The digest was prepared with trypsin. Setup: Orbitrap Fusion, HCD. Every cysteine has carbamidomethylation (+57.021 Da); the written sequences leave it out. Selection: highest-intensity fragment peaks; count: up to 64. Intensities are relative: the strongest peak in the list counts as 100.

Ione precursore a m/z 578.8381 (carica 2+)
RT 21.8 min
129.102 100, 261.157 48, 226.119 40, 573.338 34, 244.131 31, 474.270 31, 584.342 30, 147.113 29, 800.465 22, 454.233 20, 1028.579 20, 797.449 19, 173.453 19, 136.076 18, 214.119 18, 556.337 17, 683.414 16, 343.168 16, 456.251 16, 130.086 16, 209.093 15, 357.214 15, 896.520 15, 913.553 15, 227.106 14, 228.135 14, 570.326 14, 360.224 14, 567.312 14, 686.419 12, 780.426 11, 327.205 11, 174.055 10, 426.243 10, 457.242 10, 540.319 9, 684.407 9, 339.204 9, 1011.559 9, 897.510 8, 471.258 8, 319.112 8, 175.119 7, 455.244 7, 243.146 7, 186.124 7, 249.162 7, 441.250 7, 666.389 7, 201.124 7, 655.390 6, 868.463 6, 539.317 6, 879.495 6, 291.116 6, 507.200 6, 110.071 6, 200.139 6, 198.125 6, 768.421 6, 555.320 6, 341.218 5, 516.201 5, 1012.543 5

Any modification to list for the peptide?
None to report.

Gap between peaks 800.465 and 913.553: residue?
A difference of 113.088 is observed; it matches leucine or isoleucine (L/I), residue mass 113.084.

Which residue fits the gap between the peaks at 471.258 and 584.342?
The gap comes to 113.084. The residue that fits is leucine or isoleucine (L/I), residue mass 113.084.

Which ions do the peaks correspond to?
  129.10 y1-H2O+
  130.09 y1-NH3+
  147.11 y1+
  186.12 internal-VN-CO
  200.14 internal-IN-CO
  214.12 internal-VN
  226.12 b2-H2O+
  227.11 b2-NH3+
  228.14 internal-IN
  243.15 y2-H2O+
  244.13 b2+
  261.16 y2+
  327.21 internal-NIV
  339.20 b3-H2O+
  341.22 internal-INI
  357.21 b3+
  360.22 y3+
  441.25 internal-NIVN
  454.23 b4-NH3+
  457.24 y4-NH3+
  471.26 b4+
  474.27 y4+
  567.31 b5-NH3+
  570.33 precursor-NH3++
  573.34 y5+
  584.34 b5+
  666.39 b6-NH3+
  683.41 b6+
  686.42 y6+
  780.43 b7-NH3+
  797.45 b7+
  800.47 y7+
  879.50 b8-NH3+
  896.52 b8+
  913.55 y8+
  1011.56 y9-NH3+
  1028.58 y9+

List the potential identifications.
KDINIVNVNK
Confidence in the match: almost certain
Other possibilities: none